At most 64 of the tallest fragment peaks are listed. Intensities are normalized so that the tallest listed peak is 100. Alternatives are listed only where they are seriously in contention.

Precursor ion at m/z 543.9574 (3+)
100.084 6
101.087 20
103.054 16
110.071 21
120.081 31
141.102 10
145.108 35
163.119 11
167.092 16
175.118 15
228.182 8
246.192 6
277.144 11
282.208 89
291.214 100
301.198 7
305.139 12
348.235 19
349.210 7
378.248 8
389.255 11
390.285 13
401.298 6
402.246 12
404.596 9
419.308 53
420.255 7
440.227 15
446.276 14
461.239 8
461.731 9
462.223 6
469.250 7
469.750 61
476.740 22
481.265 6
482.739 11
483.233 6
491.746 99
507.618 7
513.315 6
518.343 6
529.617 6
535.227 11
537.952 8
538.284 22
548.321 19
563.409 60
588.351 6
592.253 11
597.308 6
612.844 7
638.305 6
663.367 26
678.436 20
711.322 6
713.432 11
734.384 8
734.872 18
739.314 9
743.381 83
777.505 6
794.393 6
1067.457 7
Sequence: [iTRAQ4plex]-C[Carbamidomethyl]TEGFNVDK[iTRAQ4plex]K[iTRAQ4plex]
Estimated probability: 0.99
Runners-up: none close
Modified residues: an iTRAQ 4-plex tag on the N-terminus, carbamidomethylation on C1, an iTRAQ 4-plex tag on K9 and an iTRAQ 4-plex tag on K10
Precursor mass error: -3.3 ppm
Explained intensity: 43%
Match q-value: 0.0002
From protein: Vitronectin (VTN, P04004)
Residues: 28-37
Species: Homo sapiens
Neutral mass: 1628.850 Da
Stretches of unproven order: none
Peak annotations: F immonium at 120.08 | tag ion at 145.11 | a1 at 277.14 | y2^2+ at 282.21 | y1 at 291.21 | b1 at 305.14 | y4^2+ at 389.26 | y5^2+ at 446.28 | b3 at 535.23 | prec-H2O^3+ at 537.95 | prec-NH3^3+ at 538.28 | y7^2+ at 548.32 | y2 at 563.41 | b4 at 592.25 | y8^2+ at 612.84 | y9^2+ at 663.37 | y3 at 678.44 | a5 at 711.32 | b5 at 739.31 | y4 at 777.51 | b8 at 1067.46

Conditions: Organism: Homo sapiens. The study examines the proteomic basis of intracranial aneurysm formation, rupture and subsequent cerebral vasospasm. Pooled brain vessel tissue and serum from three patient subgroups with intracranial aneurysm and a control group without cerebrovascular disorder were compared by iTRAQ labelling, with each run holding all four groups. Sample details: material: brain vessel tissue; groups in itraq mix: control and three intracranial aneurysm subgroups (pooled). The peptides come from proteins digested with trypsin. These are HCD spectra acquired on LTQ Orbitrap.